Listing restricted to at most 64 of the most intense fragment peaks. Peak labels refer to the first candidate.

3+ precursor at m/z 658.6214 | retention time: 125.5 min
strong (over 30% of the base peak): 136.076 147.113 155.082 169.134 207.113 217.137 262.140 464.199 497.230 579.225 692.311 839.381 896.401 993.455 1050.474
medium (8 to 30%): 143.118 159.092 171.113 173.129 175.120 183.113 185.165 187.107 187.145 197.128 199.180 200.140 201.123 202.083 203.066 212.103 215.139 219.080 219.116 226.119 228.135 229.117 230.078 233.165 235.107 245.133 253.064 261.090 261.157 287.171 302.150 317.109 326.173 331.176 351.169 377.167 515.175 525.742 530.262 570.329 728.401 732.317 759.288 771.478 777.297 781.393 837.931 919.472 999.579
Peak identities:
mz,ion
147.113,y1
262.140,y2
377.167,y3
464.199,y4
579.225,y5
692.311,y6
839.381,y7
896.401,y8
993.455,y9
497.230,y9 2+
1050.474,y10
525.742,y10 2+
245.133,b2
217.137,a2
155.082,int(GP)
201.123,int(LD-CO)
202.083,int(NS)
203.066,int(SD)
207.113,int(SF-CO)
212.103,int(GPG)
229.117,int(LD)
230.078,int(DN)
235.107,int(SF)
261.090,int(ME)
302.150,int(FGP)
317.109,int(SDN)
530.262,int(PGFLD)
Sequences that fit:
- LMESDNSFGPGFLDSDDK	almost certain
PTMs: none
Error: +3.2 ppm
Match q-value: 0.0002
Order not shown by the fragments: L1-M2, E3-F8

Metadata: Species listed for the study: Caenorhabditis elegans and Homo sapiens. Digest: trypsin. Setup: Q Exactive HF, HCD.